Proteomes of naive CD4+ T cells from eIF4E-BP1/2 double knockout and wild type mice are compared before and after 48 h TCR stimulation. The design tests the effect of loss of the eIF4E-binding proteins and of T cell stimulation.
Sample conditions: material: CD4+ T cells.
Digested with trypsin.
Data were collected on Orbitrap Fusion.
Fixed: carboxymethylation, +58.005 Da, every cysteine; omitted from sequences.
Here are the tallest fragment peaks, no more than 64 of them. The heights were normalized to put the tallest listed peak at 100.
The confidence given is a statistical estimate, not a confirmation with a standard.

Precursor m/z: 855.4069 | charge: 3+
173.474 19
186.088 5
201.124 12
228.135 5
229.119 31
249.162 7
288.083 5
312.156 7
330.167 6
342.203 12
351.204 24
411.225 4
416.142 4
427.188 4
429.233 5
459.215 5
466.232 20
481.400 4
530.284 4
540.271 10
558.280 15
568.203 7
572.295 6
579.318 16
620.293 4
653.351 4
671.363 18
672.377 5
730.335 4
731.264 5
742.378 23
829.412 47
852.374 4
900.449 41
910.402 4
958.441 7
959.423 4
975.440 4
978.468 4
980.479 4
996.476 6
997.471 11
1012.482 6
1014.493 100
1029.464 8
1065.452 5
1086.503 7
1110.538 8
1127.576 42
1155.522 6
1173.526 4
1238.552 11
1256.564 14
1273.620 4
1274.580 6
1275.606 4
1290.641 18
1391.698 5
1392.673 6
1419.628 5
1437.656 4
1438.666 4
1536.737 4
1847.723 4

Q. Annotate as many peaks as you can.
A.
351.204  y3
466.232  y4
579.318  y5
742.378  y6
829.412  y7
900.449  y8
1014.493  y9
1127.576  y10
1290.641  y11
1391.698  y12
229.119  b2
342.203  b3
429.233  b4
558.280  b5
671.363  b6
958.441  b9
1086.503  b11
1173.526  b12
1274.580  b13
1437.656  b14
996.476  y9-H2O
997.471  y9-NH3
1273.620  y11-NH3
411.225  b4-H2O
540.271  b5-H2O
653.351  b6-H2O
1155.522  b12-H2O
1256.564  b13-H2O
1419.628  b14-H2O
201.124  a2
530.284  a5
186.088  int NA
228.135  int IN
288.083  int N[Deamidated]GD
312.156  int ELS-H2O
330.167  int ELS
1438.666  b14 13C

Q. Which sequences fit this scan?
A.
- VELSEIN[Deamidated]GDAGSTYINASYIDGFK (prob. 90%)

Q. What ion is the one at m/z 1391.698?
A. m/z 1391.698 is due to y12, that is, the last 12 residues (TYINASYIDGFK), charge 1+.